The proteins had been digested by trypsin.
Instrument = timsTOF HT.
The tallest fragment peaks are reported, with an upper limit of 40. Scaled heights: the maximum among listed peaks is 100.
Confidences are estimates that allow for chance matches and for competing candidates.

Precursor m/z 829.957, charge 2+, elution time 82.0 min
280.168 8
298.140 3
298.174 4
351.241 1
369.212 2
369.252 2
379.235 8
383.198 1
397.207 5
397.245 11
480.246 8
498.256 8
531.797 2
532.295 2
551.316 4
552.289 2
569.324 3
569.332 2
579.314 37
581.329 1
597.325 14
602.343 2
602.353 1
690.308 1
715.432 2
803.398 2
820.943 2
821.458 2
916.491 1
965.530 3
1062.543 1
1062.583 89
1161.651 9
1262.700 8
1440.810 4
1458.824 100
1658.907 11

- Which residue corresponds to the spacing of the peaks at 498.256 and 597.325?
  Taking the difference yields 99.069, in agreement with valine (V), residue mass 99.068.

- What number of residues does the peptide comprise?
  Length: 15 residues.

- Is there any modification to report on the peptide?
  No modifications to list.

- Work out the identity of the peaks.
  y5: 602.353
y6: 715.432
y8: 965.530
y9: 1062.583
y9 2+: 531.797
y10: 1161.651
y10 2+: 581.329
y11: 1262.700
y13: 1458.824
b3: 298.140
b4: 397.207
b5: 498.256
b6: 597.325
y13-H2O: 1440.810
b5-H2O: 480.246
b6-H2O: 579.314
a4: 369.212
a6: 569.332
precursor-H2O 2+: 820.943
precursor: 1658.907
internal PVT: 298.174
internal PVTV: 397.245
internal PSYIND: 690.308
y9 2+ 13C: 532.295

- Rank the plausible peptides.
  AEPVTVPSYINDIIK
Estimated confidence: almost certain